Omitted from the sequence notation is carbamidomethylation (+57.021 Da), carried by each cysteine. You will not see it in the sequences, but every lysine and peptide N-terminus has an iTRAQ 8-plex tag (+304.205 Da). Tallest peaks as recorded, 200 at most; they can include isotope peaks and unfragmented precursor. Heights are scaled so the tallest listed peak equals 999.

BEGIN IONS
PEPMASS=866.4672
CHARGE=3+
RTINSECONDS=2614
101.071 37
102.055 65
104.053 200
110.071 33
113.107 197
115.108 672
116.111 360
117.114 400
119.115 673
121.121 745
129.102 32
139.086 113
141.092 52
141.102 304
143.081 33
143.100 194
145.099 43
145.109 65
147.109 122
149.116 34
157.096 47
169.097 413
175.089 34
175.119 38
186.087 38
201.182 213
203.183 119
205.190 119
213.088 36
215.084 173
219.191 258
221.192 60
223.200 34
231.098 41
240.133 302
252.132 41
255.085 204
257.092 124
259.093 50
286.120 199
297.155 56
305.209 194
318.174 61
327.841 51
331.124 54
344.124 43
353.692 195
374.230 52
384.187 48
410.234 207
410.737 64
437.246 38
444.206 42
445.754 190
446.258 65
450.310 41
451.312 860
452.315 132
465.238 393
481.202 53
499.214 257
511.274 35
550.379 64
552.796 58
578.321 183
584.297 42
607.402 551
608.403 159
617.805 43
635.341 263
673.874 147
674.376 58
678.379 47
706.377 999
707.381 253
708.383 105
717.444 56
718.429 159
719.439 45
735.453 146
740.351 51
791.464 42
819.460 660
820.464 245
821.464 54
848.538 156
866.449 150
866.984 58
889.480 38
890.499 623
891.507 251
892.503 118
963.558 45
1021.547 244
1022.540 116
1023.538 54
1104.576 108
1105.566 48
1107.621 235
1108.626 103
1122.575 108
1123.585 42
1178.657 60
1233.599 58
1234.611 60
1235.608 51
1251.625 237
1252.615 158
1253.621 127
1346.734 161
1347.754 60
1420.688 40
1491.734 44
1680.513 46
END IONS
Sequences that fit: {"CIGAIAMTEPGAGSDLQGIK": 0.98}
Modified residues: only the fixed ones | Molecular formula: C97[13C]14H189N29[15N]2O35S2 | Monoisotopic mass: 2596.3814 Da
Marked peaks:
451.312 y1
1346.734 y11
673.874 y11^2+
465.238 b1
578.321 b2
635.341 b3
706.377 b4
819.460 b5
890.499 b6
1122.575 b8
1251.625 b9
1104.576 b8-18
437.246 a1
678.379 a4
791.464 a5
186.087 QG internal
331.124 AGSD internal
444.206 SDLQ internal
101.071 imm(Q)
102.055 imm(E)
104.053 imm(M)
305.209 cleaved tag
113.107 reporter ion
115.108 reporter ion
116.111 reporter ion
117.114 reporter ion
119.115 reporter ion
121.121 reporter ion
452.315 y1 isotope
674.376 y11^2+ isotope
707.381 b4 isotope
708.383 b4 2nd isotope
820.464 b5 isotope
821.464 b5 2nd isotope
891.507 b6 isotope
892.503 b6 2nd isotope
1123.585 b8 isotope

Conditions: Digestion of the proteins employed trypsin. Instrument for these spectra: Q Exactive.